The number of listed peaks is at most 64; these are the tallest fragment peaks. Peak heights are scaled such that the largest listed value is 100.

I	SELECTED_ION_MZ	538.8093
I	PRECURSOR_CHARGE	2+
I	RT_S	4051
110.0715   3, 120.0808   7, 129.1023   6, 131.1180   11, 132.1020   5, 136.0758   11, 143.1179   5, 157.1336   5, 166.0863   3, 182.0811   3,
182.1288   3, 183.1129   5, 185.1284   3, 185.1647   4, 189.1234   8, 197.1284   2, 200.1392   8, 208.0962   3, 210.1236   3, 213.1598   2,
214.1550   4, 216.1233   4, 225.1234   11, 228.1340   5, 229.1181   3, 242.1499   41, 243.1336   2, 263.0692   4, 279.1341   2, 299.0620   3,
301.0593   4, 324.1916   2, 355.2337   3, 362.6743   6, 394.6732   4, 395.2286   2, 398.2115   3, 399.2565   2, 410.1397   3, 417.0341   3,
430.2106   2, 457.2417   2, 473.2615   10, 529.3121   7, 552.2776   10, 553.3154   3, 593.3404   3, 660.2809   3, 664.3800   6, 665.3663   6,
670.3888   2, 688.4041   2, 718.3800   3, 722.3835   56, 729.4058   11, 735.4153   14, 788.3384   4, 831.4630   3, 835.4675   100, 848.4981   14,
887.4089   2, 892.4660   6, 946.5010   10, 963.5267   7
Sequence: IQIGLTREF (very high)
Modified residues: none | Chemical formula: C49H81N13O14 | Theoretical neutral mass: 1075.6026 Da | Cleavages seen: 6 of 8 | Protein: Serine/threonine-protein kinase D2 (PRKD2, Q9BZL6)
Labelled peaks:
  120.0808 imm(F)
  166.0863 y1
  214.1550 a2
  225.1234 b2-NH3
  242.1499 b2
  355.2337 b3
  395.2286 b4-NH3
  473.2615 y8-H2O++
  552.2776 y4
  665.3663 y5
  722.3835 y6
  835.4675 y7
  946.5010 y8-NH3
  963.5267 y8
Another precursor seems to contribute: M(+15.99)DFIHQVGL (2+), giving y1 132.1020, y2 189.1234, b2 263.0692, b3 410.1397, b5 660.2809, b6 788.3384, b7 887.4089

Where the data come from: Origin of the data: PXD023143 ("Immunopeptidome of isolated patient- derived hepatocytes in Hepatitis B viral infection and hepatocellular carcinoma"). The specimen is from Homo sapiens. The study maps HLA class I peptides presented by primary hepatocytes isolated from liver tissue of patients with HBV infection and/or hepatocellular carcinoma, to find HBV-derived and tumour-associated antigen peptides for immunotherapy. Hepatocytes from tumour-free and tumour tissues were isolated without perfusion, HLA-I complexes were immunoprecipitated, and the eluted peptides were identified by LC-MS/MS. Experimental condition: extract: HLA-I bound peptides (immunoprecipitation). These peptides were analyzed without prior protease digestion. Instrument and fragmentation method: Orbitrap Fusion Lumos, HCD.